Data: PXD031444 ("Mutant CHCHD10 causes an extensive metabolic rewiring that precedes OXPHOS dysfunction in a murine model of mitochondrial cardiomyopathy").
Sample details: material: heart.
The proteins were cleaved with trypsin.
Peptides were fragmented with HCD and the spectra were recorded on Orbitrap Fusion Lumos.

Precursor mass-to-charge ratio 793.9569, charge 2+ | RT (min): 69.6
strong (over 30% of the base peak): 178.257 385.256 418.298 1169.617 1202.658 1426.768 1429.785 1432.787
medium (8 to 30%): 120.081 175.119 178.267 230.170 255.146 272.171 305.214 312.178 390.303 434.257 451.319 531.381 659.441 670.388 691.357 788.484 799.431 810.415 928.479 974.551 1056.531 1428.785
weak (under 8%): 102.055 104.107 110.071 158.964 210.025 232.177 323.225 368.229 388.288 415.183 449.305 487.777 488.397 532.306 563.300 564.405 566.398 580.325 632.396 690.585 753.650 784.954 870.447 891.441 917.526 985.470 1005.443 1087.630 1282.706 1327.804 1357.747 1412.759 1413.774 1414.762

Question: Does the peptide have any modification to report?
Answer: Yes, the peptide has a TMTpro tag on the N-terminus.

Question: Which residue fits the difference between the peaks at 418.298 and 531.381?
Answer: The gap equals 113.083 and corresponds to leucine or isoleucine (L/I), which has a residue mass of 113.084.

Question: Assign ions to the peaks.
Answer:
175.119  y1 +R
272.171  y2 +P
385.256  y3 +L
670.388  y6 +GID
799.431  y7 +E
928.479  y8 +E
1056.531  y9 +Q
1169.617  y10 +L
418.298  b1 +[+304.2071]-I
531.381  b2 +L
659.441  b3 +Q
788.484  b4 +E
917.526  b5 +E
974.551  b6 +G
1087.630  b7 +I
1202.658  b8 +D
255.146  y2-NH3
368.229  y3-NH3
390.303  a1
784.954  precursor-H2O^2
415.183  internal EGID
102.055  Imm-E
305.214  intact tag

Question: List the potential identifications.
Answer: [+304.2071]-ILQEEGIDLPR [very strong]

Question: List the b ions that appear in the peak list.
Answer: b1, b2, b3, b4, b5, b6, b7 and b8.

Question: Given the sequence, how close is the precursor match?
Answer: -0.5 ppm, based on a calculated m/z of 793.9573.

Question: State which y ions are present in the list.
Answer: y1, y2, y3, y6, y7, y8, y9 and y10.